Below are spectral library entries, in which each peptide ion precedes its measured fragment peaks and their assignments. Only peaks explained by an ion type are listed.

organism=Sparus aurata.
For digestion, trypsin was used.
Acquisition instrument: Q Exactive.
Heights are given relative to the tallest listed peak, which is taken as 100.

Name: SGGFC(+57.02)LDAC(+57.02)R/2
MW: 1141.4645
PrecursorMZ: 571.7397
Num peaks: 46
86.097 20 immonium L/I
112.087 1 immonium R-NH3
117.065 9 a2
120.080 100 immonium F
133.042 22 immonium C(cam)
145.060 25 b2
158.092 2 y1-NH3
175.118 17 y1
177.101 26 int(GF-CO)
184.071 3 b3-H2O
201.122 12 int(LD-CO)
202.081 34 b3
205.096 4 int(GF)
229.117 3 int(LD)
232.074 2 int(AC(+57.02))
246.126 10 int(C(+57.02)L-CO)
262.117 3 int(GGF)
274.120 5 int(C(+57.02)L)
280.110 2 int(FC(+57.02)-CO)
308.104 6 int(FC(+57.02))
318.121 6 y2-NH3
321.154 29 a4
331.138 3 b4-H2O
335.147 8 y2
349.148 8 b4
365.125 6 int(GFC(+57.02))
388.660 2 y6-H2O²⁺
389.149 3 y6-NH3²⁺
397.665 10 y6²⁺
406.184 44 y3
460.184 2 int(C(+57.02)LDA)
471.199 2 y7²⁺
481.182 3 a5
503.200 1 y4-H2O
504.183 3 y4-NH3
509.179 3 b5
521.211 58 y4
562.731 1 prec-H2O²⁺
617.269 2 y5-NH3
634.294 61 y5
776.312 2 y6-H2O
777.296 4 y6-NH3
794.323 83 y6
941.390 7 y7
998.411 7 y8
1055.437 2 y9
Confidence in the match: confident, 99%

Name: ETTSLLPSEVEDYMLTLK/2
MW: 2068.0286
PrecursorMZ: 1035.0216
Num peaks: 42
147.112 3 y1
171.076 5 int(TS-H2O)
173.128 3 int(SL-CO)
185.091 7 int(PS)
189.087 3 int(TS)
199.180 2 int(LL-CO)
201.123 5 int(SL)
203.102 2 a2
213.086 8 b2-H2O
215.139 3 int(LT)
227.175 3 int(LL)
231.097 4 b2
284.160 13 int(TSL-H2O)
296.196 3 int(SLL-H2O)
302.171 6 int(TSL)
314.134 10 b3-H2O
314.206 4 int(SLL)
361.243 6 y3
401.166 21 b4-H2O
403.217 2 int(TTSL)
413.203 10 int(PSEV)
415.254 4 int(TSLL)
419.176 3 b4
474.328 6 y4
504.265 8 a5
514.249 21 b5-H2O
532.259 8 b5
542.244 7 int(PSEVE)
605.368 6 y5
627.332 10 b6-H2O
645.344 2 b6
657.271 7 int(PSEVED)
712.851 2 y12²⁺
768.430 15 y6
883.456 5 y7
1012.500 5 y8
1111.569 7 y9
1240.601 3 y10
1327.644 5 y11
1406.685 5 y12-H2O
1424.693 100 y12
1537.782 15 y13
Confidence in the match: confident, 99%

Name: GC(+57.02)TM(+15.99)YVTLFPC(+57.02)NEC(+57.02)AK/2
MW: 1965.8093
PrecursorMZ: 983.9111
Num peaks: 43
136.075 3 immonium Y
147.112 5 y1
200.138 3 y2-H2O
201.122 3 y2-NH3
218.058 3 b2
231.079 5 int(TM(+15.99)-H2O)
244.091 11 int(NE)
249.089 12 int(TM(+15.99))
258.089 5 int(PC(+57.02))
275.079 4 int(C(+57.02)N)
283.110 3 int(M(+15.99)Y-CO)
301.095 8 b3-H2O
311.104 6 int(M(+15.99)Y)
319.105 6 b3
362.205 3 int(TLF)
372.131 3 int(PC(+57.02)N)
378.178 12 y3
410.172 5 int(M(+15.99)YV)
412.151 7 int(TM(+15.99)Y)
448.130 7 b4-H2O
466.140 5 b4
501.174 9 int(PC(+57.02)NE)
507.221 3 y4
511.221 5 int(TM(+15.99)YV)
565.205 7 b5-CH4SO
601.208 5 a5
621.264 10 y5
629.204 3 b5
661.201 3 int(PC(+57.02)NEC(+57.02))
664.273 12 b6-CH4SO
710.261 3 b6-H2O
732.240 4 int(PC(+57.02)NEC(+57.02)A)
781.294 5 y6
861.324 6 y7-NH3
878.344 100 y7
924.388 3 b8-H2O
951.905 3 prec-CH4SO²⁺
1025.411 43 y8
1138.496 14 y9
1239.543 39 y10
1320.604 3 y11-H2O
1338.611 11 y11
1501.672 7 y12
Confidence in the match: confident, 99%

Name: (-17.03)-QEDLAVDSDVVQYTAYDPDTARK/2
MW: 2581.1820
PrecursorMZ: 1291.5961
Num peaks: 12
469.190 56 b4
475.296 22 y4
540.225 68 b5
639.298 33 b6
687.372 100 y6
802.396 13 y7
965.466 14 y8
1137.547 25 y10
1300.600 31 y11
1428.661 23 y12
1527.726 31 y13
1943.875 21 y17
Confidence in the match: confident, 99%